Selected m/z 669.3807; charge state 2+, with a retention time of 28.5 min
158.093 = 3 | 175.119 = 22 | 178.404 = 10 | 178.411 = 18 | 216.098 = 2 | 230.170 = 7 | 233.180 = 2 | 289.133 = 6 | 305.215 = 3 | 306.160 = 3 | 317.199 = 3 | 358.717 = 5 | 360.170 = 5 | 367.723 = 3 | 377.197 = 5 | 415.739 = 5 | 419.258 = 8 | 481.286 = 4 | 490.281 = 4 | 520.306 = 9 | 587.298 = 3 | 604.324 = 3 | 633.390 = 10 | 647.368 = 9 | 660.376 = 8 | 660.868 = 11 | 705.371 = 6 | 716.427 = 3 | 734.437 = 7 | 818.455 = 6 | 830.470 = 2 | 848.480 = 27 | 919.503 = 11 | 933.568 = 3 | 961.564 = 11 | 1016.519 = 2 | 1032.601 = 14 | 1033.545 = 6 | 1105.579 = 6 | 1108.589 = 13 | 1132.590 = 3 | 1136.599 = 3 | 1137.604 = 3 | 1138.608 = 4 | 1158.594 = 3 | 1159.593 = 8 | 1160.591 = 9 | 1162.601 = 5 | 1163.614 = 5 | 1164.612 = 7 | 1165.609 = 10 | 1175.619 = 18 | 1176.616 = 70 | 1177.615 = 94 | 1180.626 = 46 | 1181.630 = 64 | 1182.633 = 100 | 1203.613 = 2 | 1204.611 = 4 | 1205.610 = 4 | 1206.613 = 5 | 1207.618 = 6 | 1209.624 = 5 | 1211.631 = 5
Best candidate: (tmtpro)-NTLTNIAMR
Assignment confidence: 99%
Other candidates: nothing close
Calculated monoisotopic mass: 1336.7458 Da; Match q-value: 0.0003; Taxon: Homo sapiens
Assigned peaks:
158.093 = 3 y1-NH3 | 175.119 = 22 y1 | 178.404 = 10 none | 178.411 = 18 none | 216.098 = 2 none | 230.170 = 7 none | 233.180 = 2 none | 289.133 = 6 y2-NH3 | 305.215 = 3 cleaved tag | 306.160 = 3 y2 | 317.199 = 3 none | 358.717 = 5 none | 360.170 = 5 y3-NH3 | 367.723 = 3 none | 377.197 = 5 y3 | 415.739 = 5 none | 419.258 = 8 b1 | 481.286 = 4 none | 490.281 = 4 y4 | 520.306 = 9 b2 | 587.298 = 3 y5-NH3 | 604.324 = 3 y5 | 633.390 = 10 b3 | 647.368 = 9 none | 660.376 = 8 precursor-H2O++ | 660.868 = 11 precursor-NH3++ | 705.371 = 6 y6 | 716.427 = 3 b4-H2O | 734.437 = 7 b4 | 818.455 = 6 y7 | 830.470 = 2 b5-H2O | 848.480 = 27 b5 | 919.503 = 11 y8 | 933.568 = 3 a6 | 961.564 = 11 b6 | 1016.519 = 2 none | 1032.601 = 14 b7 | 1033.545 = 6 none | 1105.579 = 6 none | 1108.589 = 13 none | 1132.590 = 3 none | 1136.599 = 3 none | 1137.604 = 3 none | 1138.608 = 4 none | 1158.594 = 3 none | 1159.593 = 8 none | 1160.591 = 9 none | 1162.601 = 5 none | 1163.614 = 5 none | 1164.612 = 7 none | 1165.609 = 10 none | 1175.619 = 18 none | 1176.616 = 70 none | 1177.615 = 94 none | 1180.626 = 46 none | 1181.630 = 64 none | 1182.633 = 100 none | 1203.613 = 2 none | 1204.611 = 4 none | 1205.610 = 4 none | 1206.613 = 5 none | 1207.618 = 6 none | 1209.624 = 5 none | 1211.631 = 5 none

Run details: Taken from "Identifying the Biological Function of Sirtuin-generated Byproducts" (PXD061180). The sample derives from Homo sapiens. Recorded for this sample: strain: HCT116; material: cell lysate; extract: soluble fraction after 48-58 °C heat gradient; multiplexed treatments: water control, O-acetyl-ADP-ribose, ADP-ribose, nicotinamide, NAD, AMP (1 mM each). Proteolysis: trypsin. MS2 spectra: HCD, acquired on Orbitrap Fusion Lumos.